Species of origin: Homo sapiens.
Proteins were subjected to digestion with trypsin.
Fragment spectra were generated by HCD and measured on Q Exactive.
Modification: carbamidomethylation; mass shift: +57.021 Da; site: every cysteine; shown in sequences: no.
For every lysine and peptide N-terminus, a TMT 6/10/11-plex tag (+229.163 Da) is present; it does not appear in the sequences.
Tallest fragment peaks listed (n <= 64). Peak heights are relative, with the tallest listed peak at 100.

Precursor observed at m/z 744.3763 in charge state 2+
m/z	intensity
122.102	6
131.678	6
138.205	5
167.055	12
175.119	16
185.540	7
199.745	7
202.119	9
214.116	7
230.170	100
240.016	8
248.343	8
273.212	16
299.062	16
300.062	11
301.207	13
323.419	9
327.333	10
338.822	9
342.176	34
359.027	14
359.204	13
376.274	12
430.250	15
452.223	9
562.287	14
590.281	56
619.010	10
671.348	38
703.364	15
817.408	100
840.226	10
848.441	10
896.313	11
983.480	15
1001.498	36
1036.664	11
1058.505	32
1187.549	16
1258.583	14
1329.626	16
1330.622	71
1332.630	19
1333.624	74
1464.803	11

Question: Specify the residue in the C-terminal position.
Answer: It is arginine (R).

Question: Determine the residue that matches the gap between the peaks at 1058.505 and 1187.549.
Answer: Taking the difference yields 129.044, in agreement with glutamate (E), residue mass 129.043.

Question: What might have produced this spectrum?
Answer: AECLNPSQPSR
ID confidence: very high

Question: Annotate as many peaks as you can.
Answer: y1 175.119, tag ion 230.170, a1 273.212, b1 301.207, y3-NH3 342.176, y3 359.204, b2 430.250, a3 562.287, b3 590.281, y6 671.348, b4 703.364, b5 817.408, b7-H2O 983.480, b7 1001.498, y9 1058.505, y10 1187.549

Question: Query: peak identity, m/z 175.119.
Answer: Ion: y1. m/z: 175.119. Corresponds to the last residue (R), charge 1+.

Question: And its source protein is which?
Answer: Nidogen-1 (NID1, P14543), residues 1133 to 1143.

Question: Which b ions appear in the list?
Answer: b1, b2, b3, b4, b5 and b7.

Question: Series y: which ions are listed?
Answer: y1, y3, y6, y9 and y10.